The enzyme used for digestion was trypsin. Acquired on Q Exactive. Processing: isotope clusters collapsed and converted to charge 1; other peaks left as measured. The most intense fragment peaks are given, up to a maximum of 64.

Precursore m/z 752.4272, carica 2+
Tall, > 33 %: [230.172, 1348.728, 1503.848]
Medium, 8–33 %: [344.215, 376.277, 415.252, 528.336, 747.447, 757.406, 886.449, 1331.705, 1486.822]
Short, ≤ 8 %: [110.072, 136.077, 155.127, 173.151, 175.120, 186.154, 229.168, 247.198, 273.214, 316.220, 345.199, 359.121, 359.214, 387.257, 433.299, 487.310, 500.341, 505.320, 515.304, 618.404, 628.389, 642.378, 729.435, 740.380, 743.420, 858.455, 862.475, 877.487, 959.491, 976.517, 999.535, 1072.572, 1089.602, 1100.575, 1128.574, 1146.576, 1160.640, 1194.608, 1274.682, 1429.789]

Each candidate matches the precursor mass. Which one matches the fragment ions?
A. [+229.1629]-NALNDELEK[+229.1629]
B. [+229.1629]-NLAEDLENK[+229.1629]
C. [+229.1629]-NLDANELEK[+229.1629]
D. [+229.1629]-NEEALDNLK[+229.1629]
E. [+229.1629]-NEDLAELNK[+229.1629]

A.

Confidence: firm, 99%
Fragment annotation:
376.277,y1
505.320,y2
618.404,y3
747.447,y4
862.475,y5
976.517,y6
1089.602,y7
1160.640,y8
344.215,b1
415.252,b2
528.336,b3
642.378,b4
757.406,b5
886.449,b6
999.535,b7
1128.574,b8
487.310,y2-H2O
729.435,y4-H2O
959.491,y6-NH3
1072.572,y7-NH3
740.380,b5-NH3
316.220,a1
387.257,a2
500.341,a3
858.455,a6
1100.575,a8
743.420,precursor-H2O++
1503.848,precursor
359.121,internal NDE
230.172,whole tag